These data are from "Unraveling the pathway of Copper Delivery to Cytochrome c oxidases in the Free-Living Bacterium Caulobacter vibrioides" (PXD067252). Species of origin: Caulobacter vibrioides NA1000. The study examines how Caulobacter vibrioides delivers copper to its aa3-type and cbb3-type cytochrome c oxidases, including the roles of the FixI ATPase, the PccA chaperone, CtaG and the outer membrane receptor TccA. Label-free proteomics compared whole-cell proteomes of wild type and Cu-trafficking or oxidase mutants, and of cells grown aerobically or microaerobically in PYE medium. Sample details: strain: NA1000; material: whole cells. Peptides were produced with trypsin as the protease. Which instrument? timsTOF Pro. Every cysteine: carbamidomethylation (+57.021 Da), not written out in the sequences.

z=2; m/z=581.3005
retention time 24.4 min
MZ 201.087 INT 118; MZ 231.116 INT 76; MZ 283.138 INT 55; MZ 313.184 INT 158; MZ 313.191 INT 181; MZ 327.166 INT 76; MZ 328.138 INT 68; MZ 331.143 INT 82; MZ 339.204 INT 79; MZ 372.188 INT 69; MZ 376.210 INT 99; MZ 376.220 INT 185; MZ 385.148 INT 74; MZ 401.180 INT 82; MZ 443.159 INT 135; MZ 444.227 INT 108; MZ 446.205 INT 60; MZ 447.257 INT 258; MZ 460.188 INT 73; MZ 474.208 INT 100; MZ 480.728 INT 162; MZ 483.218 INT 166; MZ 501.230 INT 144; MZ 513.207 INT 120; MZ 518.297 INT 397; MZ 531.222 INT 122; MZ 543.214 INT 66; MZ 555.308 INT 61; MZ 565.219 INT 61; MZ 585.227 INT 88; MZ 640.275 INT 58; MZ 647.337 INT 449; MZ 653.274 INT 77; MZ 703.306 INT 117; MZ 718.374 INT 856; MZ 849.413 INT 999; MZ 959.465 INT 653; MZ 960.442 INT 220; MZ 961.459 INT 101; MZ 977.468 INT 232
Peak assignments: 376.220 -> y4, 447.257 -> y5 +A, 518.297 -> y6 +A, 647.337 -> y7 +E, 718.374 -> y8 +A, 849.413 -> y9 +M, 977.468 -> y10 +Q, 313.184 -> b3 +ALQ, 444.227 -> b4 +M, 959.465 -> y10-H2O, 960.442 -> y10-NH3, 480.728 -> y10-NH3^2, 201.087 -> internal AE, 331.143 -> internal QMA, 460.188 -> internal QMAE
Ranked matches: {"ALQMAEAASAAK": "99%"}
Modifications: none | Formula: C48H84N14O17S | Mass error: +0.4 ppm | Bonds covered: 7 of 11 | Protein match: histidine kinase (CCNA_02587, A0A0H3CAX2) | Position in protein: 223-234 | Organism: Caulobacter vibrioides